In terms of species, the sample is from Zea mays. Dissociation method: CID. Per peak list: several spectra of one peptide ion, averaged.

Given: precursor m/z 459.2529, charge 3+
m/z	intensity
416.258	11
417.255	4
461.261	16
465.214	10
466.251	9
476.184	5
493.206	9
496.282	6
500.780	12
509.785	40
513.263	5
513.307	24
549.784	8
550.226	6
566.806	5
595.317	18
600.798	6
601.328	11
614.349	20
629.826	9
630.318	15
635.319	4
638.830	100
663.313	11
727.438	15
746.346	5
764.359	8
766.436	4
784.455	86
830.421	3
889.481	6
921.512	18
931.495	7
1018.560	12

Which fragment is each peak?
416.26 [y3 +LQR], 513.31 [y4 +P], 614.35 [y5 +T], 727.44 [y6 +L], 784.46 [y7 +G], 921.51 [y8 +H], 461.26 [y8++], 1018.56 [y9 +P], 509.79 [y9++], 566.81 [y10++ +N], 595.32 [y11++ +G], 638.83 [y12++ +S], 496.28 [y4-NH3], 766.44 [y7-H2O], 500.78 [y9-H2O++], 629.83 [y12-H2O++], 630.32 [y12-NH3++], 417.26 [y3 iso1]

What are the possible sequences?
  VSGNPHGLTPLQR: 0.99